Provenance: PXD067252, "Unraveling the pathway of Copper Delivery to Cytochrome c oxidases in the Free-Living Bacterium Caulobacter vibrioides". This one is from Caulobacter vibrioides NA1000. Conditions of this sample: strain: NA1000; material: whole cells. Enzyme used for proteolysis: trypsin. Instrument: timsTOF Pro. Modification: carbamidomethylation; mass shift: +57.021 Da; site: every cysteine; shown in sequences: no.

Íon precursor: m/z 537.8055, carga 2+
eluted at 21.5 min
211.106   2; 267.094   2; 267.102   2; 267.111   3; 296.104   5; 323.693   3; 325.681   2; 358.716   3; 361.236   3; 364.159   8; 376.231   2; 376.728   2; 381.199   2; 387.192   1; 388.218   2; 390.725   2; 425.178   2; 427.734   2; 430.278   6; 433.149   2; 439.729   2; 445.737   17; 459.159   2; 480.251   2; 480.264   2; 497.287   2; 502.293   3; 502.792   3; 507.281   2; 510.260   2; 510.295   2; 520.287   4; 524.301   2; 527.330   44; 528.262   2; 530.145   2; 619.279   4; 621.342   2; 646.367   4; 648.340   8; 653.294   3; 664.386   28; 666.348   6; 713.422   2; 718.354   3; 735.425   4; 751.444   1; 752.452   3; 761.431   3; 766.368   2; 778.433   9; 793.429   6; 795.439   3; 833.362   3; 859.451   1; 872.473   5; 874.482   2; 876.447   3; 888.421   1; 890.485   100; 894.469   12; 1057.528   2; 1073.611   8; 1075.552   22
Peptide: ALPEHPLAAR
Probability correct: 99%
Calculated mass: 1073.5982 Da | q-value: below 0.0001 | From protein: Probable branched-chain-amino-acid aminotransferase (CCNA_03047, A0A0H3CDT0) | Organism: Caulobacter vibrioides | Neutral mass: 1073.596 Da
Explained peaks: {"y4": 430.278, "y5": 527.330, "y6": 664.386, "y7": 793.429, "y8": 890.485, "y9(2+)": 502.293, "y5-NH3": 510.295, "y7-H2O(2+)": 388.218, "y8-H2O": 872.473, "int. EH": 267.111, "int. PEH": 364.159, "y9(2+) M+1": 502.792}